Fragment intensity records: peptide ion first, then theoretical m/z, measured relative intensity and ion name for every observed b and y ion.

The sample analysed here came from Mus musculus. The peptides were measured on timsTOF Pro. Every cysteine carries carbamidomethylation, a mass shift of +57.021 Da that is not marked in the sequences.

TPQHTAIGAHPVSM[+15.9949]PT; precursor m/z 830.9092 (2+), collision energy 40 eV
364.154;36.0 = y3|451.186;49.4 = y4|464.225;88.8 = b4|565.273;92.1 = b5|636.310;75.3 = b6|647.307;100.0 = y6|749.394;76.4 = b7|784.366;47.2 = y7|
855.403;11.2 = y8|877.453;59.6 = b9|912.424;70.8 = y9|1014.512;70.8 = b10|1025.508;50.6 = y10|1096.546;38.2 = y11

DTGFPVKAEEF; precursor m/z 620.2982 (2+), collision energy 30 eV
295.129;21.4 = y2|421.172;35.7 = b4|495.209;14.6 = y4|518.225;17.0 = b5|617.293;19.3 = b6|623.304;21.1 = y5|722.372;15.5 = y6|745.388;22.3 = b7|
816.425;9.8 = b8|819.425;100.0 = y7|945.468;18.5 = b9|966.493;9.2 = y8|1023.515;15.8 = y9|1074.510;9.5 = b10

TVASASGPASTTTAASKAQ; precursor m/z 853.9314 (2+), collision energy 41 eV
359.193;79.8 = b4|430.230;82.0 = b5|433.241;70.8 = y4|504.278;13.5 = y5|517.262;89.9 = b6|574.283;40.5 = b7|575.315;61.8 = y6|671.336;11.2 = b8|
676.362;78.7 = y7|742.373;37.1 = b9|777.410;27.0 = y8|829.405;70.8 = b10|878.458;51.7 = y9|930.453;42.7 = b11|965.490;100.0 = y10

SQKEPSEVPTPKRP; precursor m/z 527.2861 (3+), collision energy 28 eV
344.193;7.6 = b3|348.214;10.7 = y6^2+|393.685;18.5 = b7^2+|397.748;20.4 = y7^2+|400.267;19.0 = y3|473.235;29.0 = b4|491.746;12.6 = b9^2+|497.319;42.0 = y4|
542.269;18.5 = b10^2+|554.311;44.7 = y10^2+|570.288;8.6 = b5|598.367;17.6 = y5|618.833;15.0 = y11^2+|657.320;4.5 = b6|682.880;47.8 = y12^2+|695.420;100.0 = y6|
786.363;28.3 = b7|794.488;12.1 = y7|885.431;14.0 = b8|923.531;5.0 = y8|1010.563;4.8 = y9

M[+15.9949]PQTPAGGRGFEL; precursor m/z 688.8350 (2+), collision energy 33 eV
373.154;56.9 = b3|474.202;57.7 = b4|621.336;59.3 = y5|678.357;34.2 = y6|699.313;17.9 = b7|735.378;38.2 = y7|806.416;33.3 = y8|903.468;100.0 = y9|
1004.516;76.4 = y10